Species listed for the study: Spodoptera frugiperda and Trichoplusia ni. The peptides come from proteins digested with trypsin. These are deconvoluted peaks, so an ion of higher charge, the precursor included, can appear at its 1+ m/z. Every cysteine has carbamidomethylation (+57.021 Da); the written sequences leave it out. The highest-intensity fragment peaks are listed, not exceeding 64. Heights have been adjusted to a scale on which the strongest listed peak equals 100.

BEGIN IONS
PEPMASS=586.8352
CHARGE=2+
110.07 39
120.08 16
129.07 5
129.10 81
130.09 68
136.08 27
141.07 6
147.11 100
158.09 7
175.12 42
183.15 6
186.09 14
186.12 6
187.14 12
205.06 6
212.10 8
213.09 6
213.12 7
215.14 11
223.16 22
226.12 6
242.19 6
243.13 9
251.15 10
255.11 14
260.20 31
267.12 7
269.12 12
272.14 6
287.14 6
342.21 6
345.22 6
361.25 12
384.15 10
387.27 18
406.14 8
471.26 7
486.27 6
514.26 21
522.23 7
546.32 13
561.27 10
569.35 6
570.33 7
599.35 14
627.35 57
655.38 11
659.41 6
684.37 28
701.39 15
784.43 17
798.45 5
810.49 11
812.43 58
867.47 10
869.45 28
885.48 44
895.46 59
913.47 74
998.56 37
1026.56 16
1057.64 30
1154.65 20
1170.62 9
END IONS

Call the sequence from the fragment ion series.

Given a precursor m/z of 586.8352 and a charge of 2+, the neutral mass equals 1171.656 Da.

y-ion series, C-terminus onward, starting at 19.018 (water plus a proton):
y1 147.11: +128.09 = K
y2 260.20: +113.09 = L/I
y3 361.25: +101.05 = T
y5 546.32: +185.07 = a gap (could be A + N, or G + Q, in either order)
y6 659.41: +113.09 = L/I
y? 1057.64: +398.23 = an open gap
Remaining mass between the last y ion and MH+: 115.02 = D

The b ladder begins at 1.007 (a proton) and is read from the N-terminus:
b2 272.14: +271.13 = a gap (could be D + R, in either order)
b4 514.26: +242.12 = a gap (could be E + L/I, or K + N, or N + Q, in either order)
b5 627.35: +113.09 = L/I
b6 684.37: +57.02 = G
b7 812.43: +128.06 = Q
b8 913.47: +101.04 = T
b9 1026.56: +113.09 = L/I
Subtracting water and the last b ion from MH+: 128.09 = K

Between the cleavages of b 272.14 and y 1057.64, by the precursor mass: 156.11 = R

Reading, N- to C-terminus: DR[242.12 Da]LGQTLK (unresolved stretches are given as masses). Read L as L or I.

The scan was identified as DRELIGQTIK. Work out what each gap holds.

Gap 242.12 -> EL (242.127)
Calculated mass 1171.656 Da; observed 1171.656 Da.

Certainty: 99%
Interpreted peaks: y1 (147.11), y1-H2O (129.10), b8 (913.47), y1-NH3 (130.09), b8-H2O (895.46), b7 (812.43), b5 (627.35), a8 (885.48), a9 (998.56), y2 (260.20), y9 (1057.64), b6 (684.37), b4 (514.26), a7 (784.43), b9 (1026.56), internal GQ (186.09), a5 (599.35), b2-NH3 (255.11), y5 (546.32), internal GQT-H2O (269.12), internal TI-CO (187.14), y3 (361.25), internal TI (215.14), b3-NH3 (384.15), internal EL (243.13), internal GQ-CO (158.09), y2-H2O (242.19), a4 (486.27), y6 (659.41), internal GQT (287.14), b2 (272.14)